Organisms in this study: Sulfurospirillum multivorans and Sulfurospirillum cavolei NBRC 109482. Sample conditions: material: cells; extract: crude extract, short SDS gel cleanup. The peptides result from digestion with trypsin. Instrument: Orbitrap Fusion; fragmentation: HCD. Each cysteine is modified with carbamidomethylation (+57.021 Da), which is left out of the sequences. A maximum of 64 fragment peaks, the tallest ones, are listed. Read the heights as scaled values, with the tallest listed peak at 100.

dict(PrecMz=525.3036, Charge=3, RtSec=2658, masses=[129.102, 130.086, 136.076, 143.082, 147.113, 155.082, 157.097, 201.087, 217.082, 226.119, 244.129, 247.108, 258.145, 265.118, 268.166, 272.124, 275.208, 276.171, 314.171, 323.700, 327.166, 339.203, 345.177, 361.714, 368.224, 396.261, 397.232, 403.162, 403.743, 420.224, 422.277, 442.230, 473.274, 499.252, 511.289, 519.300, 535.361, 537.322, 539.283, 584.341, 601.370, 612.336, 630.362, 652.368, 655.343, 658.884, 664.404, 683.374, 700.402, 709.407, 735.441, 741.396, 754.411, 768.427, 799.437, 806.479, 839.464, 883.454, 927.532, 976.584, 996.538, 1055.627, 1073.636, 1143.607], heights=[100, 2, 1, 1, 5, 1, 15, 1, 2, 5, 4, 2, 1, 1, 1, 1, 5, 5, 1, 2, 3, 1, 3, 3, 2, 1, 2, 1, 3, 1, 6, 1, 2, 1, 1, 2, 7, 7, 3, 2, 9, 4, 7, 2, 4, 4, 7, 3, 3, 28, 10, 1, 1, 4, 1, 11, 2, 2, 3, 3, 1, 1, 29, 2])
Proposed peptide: GVTDKPGIAAEIFKK, probability 99%
Precursor mass error: +0.9 ppm | Backbone bonds with an ion: 13 of 14 | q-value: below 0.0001 | From protein: Aspartokinase (lysC, A0AA86AMN3) | Protein positions: 267-281 | Residues whose order the peaks leave open: G1-V2
Fragment assignments:
- a2, 129.102
- y1-17, 130.086
- int AA, 143.082
- y1, 147.113
- int PG, 155.082
- b2, 157.097
- int AE, 201.087
- int TD, 217.082
- int DK, 244.129
- b3, 258.145
- int PGI, 268.166
- int AAE, 272.124
- y2, 275.208
- int FK, 276.171
- int AEI, 314.171
- y5-18^2, 323.700
- int TDK-18, 327.166
- int PGIA, 339.203
- int TDK, 345.177
- y6^2, 368.224
- int KPGI, 396.261
- y7^2, 403.743
- y3, 422.277
- int TDKP, 442.230
- y13^3, 473.274
- precursor-18^3, 519.300
- y4, 535.361
- y10^2, 537.322
- int PGIAAE, 539.283
- y11^2, 601.370
- b7, 655.343
- y12^2, 658.884
- y5, 664.404
- y13-18^2, 700.402
- y13^2, 709.407
- y6, 735.441
- b8, 768.427
- y7, 806.479
- b9, 839.464
- y9, 976.584
- y10-18, 1055.627
- y10, 1073.636